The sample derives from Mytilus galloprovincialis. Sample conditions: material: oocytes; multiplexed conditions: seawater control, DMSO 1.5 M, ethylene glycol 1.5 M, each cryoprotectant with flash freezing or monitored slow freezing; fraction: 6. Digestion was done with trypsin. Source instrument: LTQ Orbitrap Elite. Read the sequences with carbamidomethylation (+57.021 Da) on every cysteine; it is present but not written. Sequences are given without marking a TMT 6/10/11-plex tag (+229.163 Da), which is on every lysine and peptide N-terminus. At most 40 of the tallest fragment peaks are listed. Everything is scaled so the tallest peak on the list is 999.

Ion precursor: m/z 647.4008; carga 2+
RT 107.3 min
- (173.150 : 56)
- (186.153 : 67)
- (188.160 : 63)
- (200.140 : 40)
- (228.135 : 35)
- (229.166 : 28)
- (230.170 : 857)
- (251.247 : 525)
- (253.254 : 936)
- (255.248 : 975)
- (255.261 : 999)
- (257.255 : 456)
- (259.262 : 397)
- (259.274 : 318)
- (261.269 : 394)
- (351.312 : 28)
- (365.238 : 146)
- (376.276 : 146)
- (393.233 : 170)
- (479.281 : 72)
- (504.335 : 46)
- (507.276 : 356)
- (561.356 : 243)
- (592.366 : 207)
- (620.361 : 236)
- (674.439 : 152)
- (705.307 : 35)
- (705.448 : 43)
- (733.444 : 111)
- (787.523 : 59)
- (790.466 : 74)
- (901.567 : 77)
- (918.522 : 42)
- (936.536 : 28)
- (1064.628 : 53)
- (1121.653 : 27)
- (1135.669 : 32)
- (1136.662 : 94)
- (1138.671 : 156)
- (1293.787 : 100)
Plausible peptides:
* YNLLGQK [secure]
Modified residues: only the fixed ones
Molecular formula: C54[13C]8H102N12[15N]2O15
Matched intensity: 35%
Observed mass: 1292.787 Da
Order not fixed by the main ion series: none
Annotated peaks:
230.170  tag ion
365.238  a1
376.276  y1
393.233  b1
479.281  a2
504.335  y2
507.276  b2
561.356  y3
592.366  a3
620.361  b3
674.439  y4
705.448  a4
733.444  b4
787.523  y5
790.466  b5
901.567  y6
918.522  b6
1293.787  precursor